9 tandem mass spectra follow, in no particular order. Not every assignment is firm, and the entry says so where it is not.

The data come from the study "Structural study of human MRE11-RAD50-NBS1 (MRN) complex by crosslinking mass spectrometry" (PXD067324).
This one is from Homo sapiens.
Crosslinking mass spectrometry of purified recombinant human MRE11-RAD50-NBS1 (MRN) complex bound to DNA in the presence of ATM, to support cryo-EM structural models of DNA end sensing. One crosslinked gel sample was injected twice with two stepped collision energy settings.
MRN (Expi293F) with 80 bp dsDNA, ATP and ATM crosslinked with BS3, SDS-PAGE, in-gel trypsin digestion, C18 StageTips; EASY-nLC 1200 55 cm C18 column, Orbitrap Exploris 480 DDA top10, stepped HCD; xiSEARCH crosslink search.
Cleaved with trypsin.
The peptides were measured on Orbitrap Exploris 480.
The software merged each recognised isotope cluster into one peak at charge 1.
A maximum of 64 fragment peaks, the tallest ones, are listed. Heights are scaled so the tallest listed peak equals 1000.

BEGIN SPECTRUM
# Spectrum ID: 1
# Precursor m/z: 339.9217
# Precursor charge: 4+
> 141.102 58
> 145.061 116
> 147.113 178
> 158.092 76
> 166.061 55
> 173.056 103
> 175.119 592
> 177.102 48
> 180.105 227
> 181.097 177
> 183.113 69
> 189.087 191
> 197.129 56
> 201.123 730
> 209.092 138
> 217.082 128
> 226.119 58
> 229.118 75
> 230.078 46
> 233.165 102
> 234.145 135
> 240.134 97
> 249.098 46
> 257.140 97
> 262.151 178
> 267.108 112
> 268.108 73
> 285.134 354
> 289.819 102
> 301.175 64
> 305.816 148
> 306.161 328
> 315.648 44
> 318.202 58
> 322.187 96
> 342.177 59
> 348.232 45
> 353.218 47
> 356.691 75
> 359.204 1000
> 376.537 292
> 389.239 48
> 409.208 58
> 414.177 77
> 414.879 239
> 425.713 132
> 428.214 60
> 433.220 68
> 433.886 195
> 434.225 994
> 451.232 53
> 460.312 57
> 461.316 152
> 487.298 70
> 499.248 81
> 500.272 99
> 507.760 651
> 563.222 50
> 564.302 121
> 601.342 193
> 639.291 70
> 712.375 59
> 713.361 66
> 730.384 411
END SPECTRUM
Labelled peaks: 175.12 is y1 +R, 262.15 is y2 +S, 359.20 is y3 +P, 180.11 is y3++, 487.30 is y4 +K, 601.34 is y5 +N, 301.18 is y5++, 730.38 is y6 +E, 434.23 is y7++ +H, 289.82 is y7+++, 507.76 is y8++ +F, 564.30 is y9++ +L, 376.54 is y9+++, 414.88 is y10+++ +D, 433.89 is y11+++ +G, 230.08 is b3 +GGD, 158.09 is y1-NH3, 342.18 is y3-NH3, 712.38 is y6-H2O, 713.36 is y6-NH3, 356.69 is y6-H2O++, 425.71 is y7-NH3++, 499.25 is y8-NH3++, 145.06 is int. GD-CO, 173.06 is int. GD, 201.12 is int. DL-CO, 229.12 is int. DL, 249.10 is int. HE-H2O, 257.14 is int. FH-CO, 267.11 is int. HE, 285.13 is int. FH, 414.18 is int. FHE
Peptide candidates: {"GGDLFHENKPSR": "almost certain"}
Termini: one end was not made by the enzyme

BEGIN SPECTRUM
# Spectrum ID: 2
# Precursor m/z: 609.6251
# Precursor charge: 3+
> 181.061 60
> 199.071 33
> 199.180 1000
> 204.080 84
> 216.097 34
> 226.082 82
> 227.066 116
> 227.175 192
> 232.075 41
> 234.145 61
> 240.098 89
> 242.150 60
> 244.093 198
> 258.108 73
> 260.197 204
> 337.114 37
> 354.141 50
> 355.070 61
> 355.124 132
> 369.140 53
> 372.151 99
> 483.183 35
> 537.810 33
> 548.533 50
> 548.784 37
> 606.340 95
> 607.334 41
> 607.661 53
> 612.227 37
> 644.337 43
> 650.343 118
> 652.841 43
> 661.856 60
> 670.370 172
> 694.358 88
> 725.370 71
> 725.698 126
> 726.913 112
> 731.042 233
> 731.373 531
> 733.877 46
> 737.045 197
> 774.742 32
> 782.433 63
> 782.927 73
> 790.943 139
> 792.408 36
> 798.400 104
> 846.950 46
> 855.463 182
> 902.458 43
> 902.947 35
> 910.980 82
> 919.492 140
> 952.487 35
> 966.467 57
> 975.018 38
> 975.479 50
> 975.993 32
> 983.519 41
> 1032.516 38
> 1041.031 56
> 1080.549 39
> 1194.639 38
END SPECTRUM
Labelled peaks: 234.15 is y2 +SK, 733.88 is y13++, 798.40 is y14++ +E, 232.08 is b2 +C[Carbamidomethyl]A, 725.37 is y13-NH3++, 204.08 is a2
Peptide candidates: {"C[Carbamidomethyl]AEIDREM[Dioxidation]ISSLGVSK": "less likely"}

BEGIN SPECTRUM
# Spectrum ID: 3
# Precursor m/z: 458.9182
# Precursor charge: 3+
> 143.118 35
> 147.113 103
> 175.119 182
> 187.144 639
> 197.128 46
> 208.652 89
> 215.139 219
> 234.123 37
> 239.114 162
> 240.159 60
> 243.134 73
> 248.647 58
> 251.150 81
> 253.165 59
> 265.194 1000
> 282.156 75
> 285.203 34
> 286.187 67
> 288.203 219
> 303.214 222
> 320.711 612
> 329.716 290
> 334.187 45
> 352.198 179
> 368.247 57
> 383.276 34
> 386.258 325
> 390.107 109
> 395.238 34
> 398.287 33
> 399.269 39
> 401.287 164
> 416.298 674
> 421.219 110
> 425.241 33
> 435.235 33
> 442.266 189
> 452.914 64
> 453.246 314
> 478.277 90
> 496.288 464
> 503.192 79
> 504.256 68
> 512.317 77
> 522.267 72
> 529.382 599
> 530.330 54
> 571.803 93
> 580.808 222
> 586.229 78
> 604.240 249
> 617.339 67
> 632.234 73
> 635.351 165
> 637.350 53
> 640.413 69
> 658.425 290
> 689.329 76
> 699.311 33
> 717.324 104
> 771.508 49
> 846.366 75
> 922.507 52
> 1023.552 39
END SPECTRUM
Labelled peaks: 147.11 is y1 +K, 303.21 is y2 +R, 416.30 is y3 +L, 208.65 is y3++, 529.38 is y4 +L, 265.19 is y4++, 658.43 is y5 +E, 329.72 is y5++, 771.51 is y6 +L, 386.26 is y6++, 922.51 is y7 +C[Trioxidation], 1023.55 is y8 +T, 580.81 is y9++ +H, 637.35 is y10++ +L, 215.14 is b2 +TL, 352.20 is b3 +H, 453.25 is b4 +T, 604.24 is b5 +C[Trioxidation], 717.32 is b6 +L, 846.37 is b7 +E, 285.20 is y2-H2O, 286.19 is y2-NH3, 398.29 is y3-H2O, 399.27 is y3-NH3, 640.41 is y5-H2O, 320.71 is y5-H2O++, 571.80 is y9-H2O++, 197.13 is b2-H2O, 334.19 is b3-H2O, 435.24 is b4-H2O, 586.23 is b5-H2O, 699.31 is b6-H2O, 187.14 is a2, 689.33 is a6, 452.91 is prec-H2O+++, 239.11 is int. HT, 243.13 is int. LE, 251.15 is int. LH, 383.28 is int. LLR, 390.11 is int. HTC[Trioxidation], 503.19 is int. LHTC[Trioxidation], 512.32 is int. ELLR
Peptide candidates: {"TLHTC[Trioxidation]LELLRK": "highly likely"}

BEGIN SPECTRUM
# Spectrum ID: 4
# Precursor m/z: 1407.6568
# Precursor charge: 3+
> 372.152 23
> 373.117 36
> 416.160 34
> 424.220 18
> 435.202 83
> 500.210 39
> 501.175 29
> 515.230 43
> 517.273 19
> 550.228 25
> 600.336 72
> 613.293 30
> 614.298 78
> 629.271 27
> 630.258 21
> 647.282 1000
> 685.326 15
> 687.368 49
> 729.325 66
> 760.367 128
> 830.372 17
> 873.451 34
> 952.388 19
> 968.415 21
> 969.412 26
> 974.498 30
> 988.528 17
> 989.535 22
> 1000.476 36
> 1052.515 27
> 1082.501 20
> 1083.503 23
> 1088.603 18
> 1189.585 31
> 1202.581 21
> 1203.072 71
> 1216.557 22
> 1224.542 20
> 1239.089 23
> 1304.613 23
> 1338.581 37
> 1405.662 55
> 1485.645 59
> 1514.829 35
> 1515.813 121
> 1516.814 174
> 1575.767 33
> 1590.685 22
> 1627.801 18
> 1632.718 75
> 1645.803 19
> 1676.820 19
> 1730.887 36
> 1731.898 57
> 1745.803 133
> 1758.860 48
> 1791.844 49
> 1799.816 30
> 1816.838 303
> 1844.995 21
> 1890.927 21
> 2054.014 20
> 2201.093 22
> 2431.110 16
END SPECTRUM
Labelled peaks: 435.20 is y3 +C[Carbamidomethyl]QK, 550.23 is y4 +D, 647.28 is y5 +P, 760.37 is y6 +I, 873.45 is y7 +L, 974.50 is y8 +T, 1189.59 is y10 +SQ, 1304.61 is y11 +N[Deamidated], 1405.66 is y12 +T, 1575.77 is y14 +GI, 1676.82 is y15 +T, 1791.84 is y16 +D, 1890.93 is y17 +V, 1203.07 is y22++, 1224.54 is b10, 1338.58 is b11 +N, 1485.65 is b12 +F, 1632.72 is b13 +F, 1745.80 is b14 +L, 1816.84 is b15 +A, 629.27 is y5-H2O, 630.26 is y5-NH3, 1799.82 is b15-NH3, 373.12 is int. PDC[Carbamidomethyl], 416.16 is int. PGTC[Carbamidomethyl], 501.18 is int. PDC[Carbamidomethyl]Q, 515.23 is int. PGTC[Carbamidomethyl]V, 614.30 is int. PGTC[Carbamidomethyl]VV
Peptide candidates: {"LITEENEEEHNFFLAPGTC[Carbamidomethyl]VVDTGITN[Deamidated]SQTLIPDC[Carbamidomethyl]QK": "highly likely"}

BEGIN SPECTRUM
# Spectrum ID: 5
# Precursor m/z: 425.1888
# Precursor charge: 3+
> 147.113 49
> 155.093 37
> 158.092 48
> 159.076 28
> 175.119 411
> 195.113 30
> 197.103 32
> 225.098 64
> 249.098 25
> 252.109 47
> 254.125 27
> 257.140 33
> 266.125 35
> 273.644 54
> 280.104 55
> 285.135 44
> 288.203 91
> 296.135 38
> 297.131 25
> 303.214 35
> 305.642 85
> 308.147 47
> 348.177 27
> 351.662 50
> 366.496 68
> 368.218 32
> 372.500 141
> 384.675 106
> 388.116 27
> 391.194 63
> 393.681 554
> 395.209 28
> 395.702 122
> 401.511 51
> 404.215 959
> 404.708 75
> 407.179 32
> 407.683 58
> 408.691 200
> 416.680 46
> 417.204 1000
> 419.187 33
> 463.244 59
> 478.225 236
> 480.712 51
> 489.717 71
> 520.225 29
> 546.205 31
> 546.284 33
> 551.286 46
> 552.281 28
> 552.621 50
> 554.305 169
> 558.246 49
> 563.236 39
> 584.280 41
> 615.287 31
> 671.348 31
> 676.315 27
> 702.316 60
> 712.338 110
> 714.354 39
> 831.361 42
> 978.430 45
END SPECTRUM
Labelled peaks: 175.12 is y1 +R, 391.19 is y3 +SE, 478.23 is y4 +S, 615.29 is y5 +H, 308.15 is y5++, 702.32 is y6 +S, 351.66 is y6++, 831.36 is y7 +Q[Deamidated], 978.43 is y8 +F, 489.72 is y8++, 558.25 is y9++ +H, 372.50 is y9+++, 401.51 is y10+++ +S, 159.08 is b2 +AS, 296.14 is b3 +H, 158.09 is y1-NH3, 407.18 is y7-H2O++, 480.71 is y8-H2O++, 419.19 is prec-H2O+++
Peptide candidates: {"ASHFQ[Deamidated]SHSSER": "almost certain"}

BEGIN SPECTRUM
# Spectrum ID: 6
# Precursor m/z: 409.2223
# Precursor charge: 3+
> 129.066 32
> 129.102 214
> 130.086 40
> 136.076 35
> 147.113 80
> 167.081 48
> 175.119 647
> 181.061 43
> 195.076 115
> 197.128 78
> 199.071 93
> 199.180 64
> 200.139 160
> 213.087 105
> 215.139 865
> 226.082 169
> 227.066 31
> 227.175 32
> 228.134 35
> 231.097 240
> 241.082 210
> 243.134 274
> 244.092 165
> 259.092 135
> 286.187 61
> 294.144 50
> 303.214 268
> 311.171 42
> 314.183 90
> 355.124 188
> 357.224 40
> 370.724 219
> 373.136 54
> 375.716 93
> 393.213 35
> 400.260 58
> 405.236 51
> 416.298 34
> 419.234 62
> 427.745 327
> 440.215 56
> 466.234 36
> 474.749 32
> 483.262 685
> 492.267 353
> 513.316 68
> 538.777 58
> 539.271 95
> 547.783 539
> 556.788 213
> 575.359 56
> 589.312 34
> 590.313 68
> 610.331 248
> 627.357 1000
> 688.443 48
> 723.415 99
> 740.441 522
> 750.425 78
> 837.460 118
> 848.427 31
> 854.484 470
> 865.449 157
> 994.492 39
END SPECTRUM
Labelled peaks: 175.12 is y1 +R, 303.21 is y2 +K, 416.30 is y3 +I, 627.36 is y5 +D[Dehydrated]N, 314.18 is y5++, 740.44 is y6 +I, 370.72 is y6++, 854.48 is y7 +N, 427.75 is y7++, 492.27 is y8++ +E, 556.79 is y9++ +E, 243.13 is b2 +LE, 286.19 is y2-NH3, 200.14 is y3-NH3++, 513.32 is y4-NH3, 610.33 is y5-NH3, 723.42 is y6-NH3, 837.46 is y7-NH3, 419.23 is y7-NH3++, 483.26 is y8-H2O++, 547.78 is y9-H2O++, 215.14 is a2, 226.08 is int. EN-H2O, 228.13 is int. NI, 231.10 is int. EE-CO, 241.08 is int. EE-H2O, 244.09 is int. EN, 259.09 is int. EE, 355.12 is int. EEN-H2O, 373.14 is int. EEN
Peptide candidates: {"LEENID[Dehydrated]NIKR": "highly likely"}

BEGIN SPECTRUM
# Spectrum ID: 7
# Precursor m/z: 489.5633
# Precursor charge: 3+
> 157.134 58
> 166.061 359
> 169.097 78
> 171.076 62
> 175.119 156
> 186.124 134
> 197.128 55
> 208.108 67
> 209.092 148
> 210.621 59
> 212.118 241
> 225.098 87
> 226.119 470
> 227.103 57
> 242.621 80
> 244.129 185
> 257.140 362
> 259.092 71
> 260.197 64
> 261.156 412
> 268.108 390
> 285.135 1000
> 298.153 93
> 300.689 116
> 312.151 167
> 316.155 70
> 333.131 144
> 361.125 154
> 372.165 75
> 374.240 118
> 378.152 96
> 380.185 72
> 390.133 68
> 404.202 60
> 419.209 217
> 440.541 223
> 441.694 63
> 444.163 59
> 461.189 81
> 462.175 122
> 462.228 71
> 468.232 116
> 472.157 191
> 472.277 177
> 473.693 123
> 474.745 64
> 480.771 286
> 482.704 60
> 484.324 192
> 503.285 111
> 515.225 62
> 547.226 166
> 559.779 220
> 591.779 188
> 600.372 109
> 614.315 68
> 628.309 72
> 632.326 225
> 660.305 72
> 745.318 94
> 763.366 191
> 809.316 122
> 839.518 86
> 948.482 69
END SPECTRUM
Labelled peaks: 261.16 is y2 +NK, 374.24 is y3 +I, 503.29 is y4 +E, 632.33 is y5 +E, 763.37 is y6 +M, 948.48 is y7 +K[Carbamidomethyl], 474.75 is y7++, 591.78 is y9++ +SM[Oxidation], 660.31 is y10++ +H, 440.54 is y10+++, 285.14 is b2 +FH, 372.17 is b3 +S, 482.70 is b7++, 547.23 is b8++ +E, 244.13 is y2-NH3, 614.32 is y5-H2O, 559.78 is y9-CH4SO++, 628.31 is y10-CH4SO++, 257.14 is a2, 468.23 is prec-CH4SO+++, 390.13 is int. MEE
Peptide candidates: {"FHSM[Oxidation]K[Carbamidomethyl]MEEINK": "more likely than not"}

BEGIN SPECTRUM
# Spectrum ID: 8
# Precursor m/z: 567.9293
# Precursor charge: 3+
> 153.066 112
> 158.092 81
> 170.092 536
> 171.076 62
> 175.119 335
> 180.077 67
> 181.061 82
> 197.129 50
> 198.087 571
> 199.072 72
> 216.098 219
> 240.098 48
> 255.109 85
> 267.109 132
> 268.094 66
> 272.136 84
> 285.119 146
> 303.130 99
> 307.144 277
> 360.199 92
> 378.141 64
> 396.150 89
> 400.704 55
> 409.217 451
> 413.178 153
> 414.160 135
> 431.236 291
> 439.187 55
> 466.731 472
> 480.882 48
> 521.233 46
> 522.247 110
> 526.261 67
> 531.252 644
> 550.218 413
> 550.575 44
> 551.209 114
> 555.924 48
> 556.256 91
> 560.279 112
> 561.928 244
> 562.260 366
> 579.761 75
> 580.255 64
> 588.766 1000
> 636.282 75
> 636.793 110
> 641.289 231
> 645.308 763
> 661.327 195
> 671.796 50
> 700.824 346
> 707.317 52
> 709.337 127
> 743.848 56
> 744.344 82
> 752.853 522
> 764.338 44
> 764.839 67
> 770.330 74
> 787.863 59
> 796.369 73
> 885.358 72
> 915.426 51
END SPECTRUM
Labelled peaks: 175.12 is y1 +R, 360.20 is y3 +AN, 431.24 is y4 +A, 560.28 is y5 +E, 661.33 is y6 +T, 409.22 is y7++ +R, 466.73 is y8++ +D, 531.25 is y9++ +E, 588.77 is y10++ +D, 645.31 is y11++ +L, 709.34 is y12++ +Q, 752.85 is y13++ +S, 198.09 is b2 +QS[Dehydrated], 285.12 is b3 +S, 413.18 is b4 +Q, 526.26 is b5 +L, 641.29 is b6 +D, 770.33 is b7 +E, 885.36 is b8 +D, 521.23 is b9++ +R, 636.28 is b11++ +TE, 671.80 is b12++ +A, 707.32 is b13++ +A, 764.34 is b14++ +N, 158.09 is y1-NH3, 272.14 is y2-NH3, 400.70 is y7-NH3++, 915.43 is y8-NH3, 522.25 is y9-H2O++, 579.76 is y10-H2O++, 580.26 is y10-NH3++, 636.79 is y11-NH3++, 700.82 is y12-NH3++, 743.85 is y13-H2O++, 744.34 is y13-NH3++, 180.08 is b2-H2O, 181.06 is b2-NH3, 267.11 is b3-H2O, 268.09 is b3-NH3, 396.15 is b4-NH3, 170.09 is a2, 561.93 is prec-H2O+++, 562.26 is prec-NH3+++, 216.10 is int. SQ, 764.84 is b14++ iso1
Peptide candidates: {"QS[Dehydrated]SQLDEDRTEAANR": "about even", "QSS[Dehydrated]QLDEDRTEAANR": "less likely"}

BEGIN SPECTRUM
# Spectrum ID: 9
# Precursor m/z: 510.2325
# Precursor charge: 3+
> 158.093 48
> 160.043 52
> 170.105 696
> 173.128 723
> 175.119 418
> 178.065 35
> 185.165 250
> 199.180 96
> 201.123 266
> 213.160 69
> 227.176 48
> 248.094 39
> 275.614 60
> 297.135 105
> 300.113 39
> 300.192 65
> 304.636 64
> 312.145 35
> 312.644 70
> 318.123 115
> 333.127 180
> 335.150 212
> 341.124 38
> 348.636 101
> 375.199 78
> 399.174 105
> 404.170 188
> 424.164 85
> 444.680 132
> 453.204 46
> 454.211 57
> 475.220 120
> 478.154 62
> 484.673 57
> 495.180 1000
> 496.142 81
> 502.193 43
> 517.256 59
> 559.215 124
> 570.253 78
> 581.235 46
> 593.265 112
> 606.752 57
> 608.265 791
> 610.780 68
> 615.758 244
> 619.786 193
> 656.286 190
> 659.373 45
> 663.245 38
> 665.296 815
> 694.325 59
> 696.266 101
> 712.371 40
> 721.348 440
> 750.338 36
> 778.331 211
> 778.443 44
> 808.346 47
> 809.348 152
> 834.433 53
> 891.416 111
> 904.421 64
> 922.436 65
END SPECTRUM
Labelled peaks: 175.12 is y1 +R, 335.15 is y2 +C[Carbamidomethyl], 495.18 is y3 +C[Carbamidomethyl], 248.09 is y3++, 608.27 is y4 +I, 304.64 is y4++, 721.35 is y5 +L, 834.43 is y6 +L, 201.12 is b2 +SL, 300.19 is b3 +V, 808.35 is b7, 158.09 is y1-NH3, 318.12 is y2-NH3, 478.15 is y3-NH3, 173.13 is a2, 185.17 is int. LV-CO, 199.18 is int. LL-CO, 213.16 is int. LV, 227.18 is int. LL
Peptide candidates: {"SLVLNDLLIC[Carbamidomethyl]C[Carbamidomethyl]R, carrying an iron(III) ion in place of three protons (+52.911 Da) at an undetermined site": "highly likely"}